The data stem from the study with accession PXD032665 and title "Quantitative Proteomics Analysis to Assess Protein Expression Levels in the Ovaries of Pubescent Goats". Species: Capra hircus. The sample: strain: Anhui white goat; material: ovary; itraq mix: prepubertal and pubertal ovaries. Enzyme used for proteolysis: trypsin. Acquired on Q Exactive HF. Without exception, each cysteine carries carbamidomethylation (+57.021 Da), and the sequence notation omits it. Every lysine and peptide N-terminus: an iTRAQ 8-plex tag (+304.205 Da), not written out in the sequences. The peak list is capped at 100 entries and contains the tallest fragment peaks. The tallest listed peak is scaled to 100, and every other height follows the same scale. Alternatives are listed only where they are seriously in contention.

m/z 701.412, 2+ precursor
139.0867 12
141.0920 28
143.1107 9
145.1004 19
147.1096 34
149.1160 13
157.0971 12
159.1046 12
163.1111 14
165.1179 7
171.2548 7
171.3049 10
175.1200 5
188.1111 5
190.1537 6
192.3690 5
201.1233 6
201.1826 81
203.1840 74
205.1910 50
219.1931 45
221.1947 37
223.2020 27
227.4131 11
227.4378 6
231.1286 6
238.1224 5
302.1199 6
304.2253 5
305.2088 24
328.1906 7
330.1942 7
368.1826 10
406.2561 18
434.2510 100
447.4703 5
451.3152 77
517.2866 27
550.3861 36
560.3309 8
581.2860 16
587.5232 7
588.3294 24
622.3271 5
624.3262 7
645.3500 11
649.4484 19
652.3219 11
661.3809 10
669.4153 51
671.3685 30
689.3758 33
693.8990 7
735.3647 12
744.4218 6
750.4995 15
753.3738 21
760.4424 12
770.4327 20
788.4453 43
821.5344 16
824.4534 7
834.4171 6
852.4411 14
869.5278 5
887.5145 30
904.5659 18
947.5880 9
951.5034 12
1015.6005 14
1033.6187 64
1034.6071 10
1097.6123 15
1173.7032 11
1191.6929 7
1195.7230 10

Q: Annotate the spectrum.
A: 451.3152 y1, 550.3861 y2, 649.4484 y3, 750.4995 y4, 821.5344 y5, 434.2510 b1, 581.2860 b2, 652.3219 b3, 753.3738 b4, 852.4411 b5, 951.5034 b6, 904.5659 y6-CH4SO, 517.2866 b2-CH4SO, 588.3294 b3-CH4SO, 689.3758 b4-CH4SO, 735.3647 b4-H2O, 788.4453 b5-CH4SO, 834.4171 b5-H2O, 406.2561 a1, 624.3262 a3, 669.4153 precursor-CH4SO++, 305.2088 tag ion

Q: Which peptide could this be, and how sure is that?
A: EM(+15.99)ATVVK - 0.99